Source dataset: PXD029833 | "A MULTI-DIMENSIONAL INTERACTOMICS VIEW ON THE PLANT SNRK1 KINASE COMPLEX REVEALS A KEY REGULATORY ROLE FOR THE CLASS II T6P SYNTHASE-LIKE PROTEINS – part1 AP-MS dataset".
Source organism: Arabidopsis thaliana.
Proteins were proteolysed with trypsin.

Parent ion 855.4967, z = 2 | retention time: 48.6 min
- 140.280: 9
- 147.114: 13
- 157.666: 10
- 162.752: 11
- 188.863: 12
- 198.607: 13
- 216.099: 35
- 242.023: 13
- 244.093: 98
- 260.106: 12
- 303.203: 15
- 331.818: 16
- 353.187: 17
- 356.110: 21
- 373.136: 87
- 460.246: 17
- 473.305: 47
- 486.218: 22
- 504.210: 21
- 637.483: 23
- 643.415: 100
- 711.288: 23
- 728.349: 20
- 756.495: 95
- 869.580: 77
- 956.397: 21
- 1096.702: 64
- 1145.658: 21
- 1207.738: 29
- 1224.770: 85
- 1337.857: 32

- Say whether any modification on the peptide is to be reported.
  No, nothing to report.

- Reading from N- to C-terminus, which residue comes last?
  Residue: lysine (K).

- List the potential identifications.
    NEEIQNLILGLGLGVK (99%)

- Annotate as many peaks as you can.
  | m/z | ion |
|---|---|
| 147.114 | y1 |
| 216.099 | a2 |
| 244.093 | b2 |
| 303.203 | y3 |
| 356.110 | b3-NH3 |
| 373.136 | b3 |
| 473.305 | y5 |
| 486.218 | b4 |
| 643.415 | y7 |
| 711.288 | b6-NH3 |
| 756.495 | y8 |
| 869.580 | y9 |
| 1096.702 | y11 |
| 1207.738 | y12-NH3 |
| 1224.770 | y12 |
| 1337.857 | y13 |

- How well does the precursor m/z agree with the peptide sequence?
  Using the theoretical m/z of 855.4934, one obtains an error of +3.8 ppm.

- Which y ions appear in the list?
  y1, y3, y5, y7, y8, y9, y11, y12 and y13.